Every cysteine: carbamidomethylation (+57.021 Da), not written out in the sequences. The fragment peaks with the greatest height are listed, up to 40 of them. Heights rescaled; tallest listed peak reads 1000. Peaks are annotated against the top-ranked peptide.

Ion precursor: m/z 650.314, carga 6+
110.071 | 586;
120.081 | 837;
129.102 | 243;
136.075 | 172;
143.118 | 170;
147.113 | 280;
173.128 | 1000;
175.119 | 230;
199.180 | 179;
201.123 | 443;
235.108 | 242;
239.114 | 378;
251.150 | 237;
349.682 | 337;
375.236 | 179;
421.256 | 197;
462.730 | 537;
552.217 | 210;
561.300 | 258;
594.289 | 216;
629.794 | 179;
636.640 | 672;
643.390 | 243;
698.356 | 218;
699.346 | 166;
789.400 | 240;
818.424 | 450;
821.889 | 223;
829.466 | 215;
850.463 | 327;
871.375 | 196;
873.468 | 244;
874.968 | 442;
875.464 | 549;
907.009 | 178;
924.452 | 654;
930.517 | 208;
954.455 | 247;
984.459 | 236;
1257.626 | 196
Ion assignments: y1 +R 175.119; y3 +SL 375.236; y5 +AD 561.300; y6 +H 698.356; y6++ 349.682; y8 +PE 924.452; y8++ 462.730; y11 +YGI 1257.626; y17++ 954.455; y17+++ 636.640; b2 +TH 239.114; b12++ 629.794; b16++ 821.889; internal SL-CO 173.128; internal SL 201.123; internal FS 235.108; imm H 110.071; imm F 120.081; imm Y 136.075
Suggested sequence: THSDSKPYGPTSVGLDFSLPGMEHVYGIPEHADSLR
ID confidence: high
Modifications: none; Calculated mass: 3895.8476 Da; Protein: Neutral alpha-glucosidase AB (Ganab, Q8BHN3); Protein's organism: Mus musculus; Measured neutral mass: 3895.840 Da; Stretches of unproven order: T1-H2, S3-S12, V13-D16, F17-L19, P20-V25, Y26-I28, P29-E30, A32-D33, S34-L35

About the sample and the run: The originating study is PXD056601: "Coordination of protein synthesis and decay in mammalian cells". The specimen is from Mus musculus. Proteolysis was carried out with trypsin. How were the spectra acquired? On Orbitrap Exploris 480, using HCD.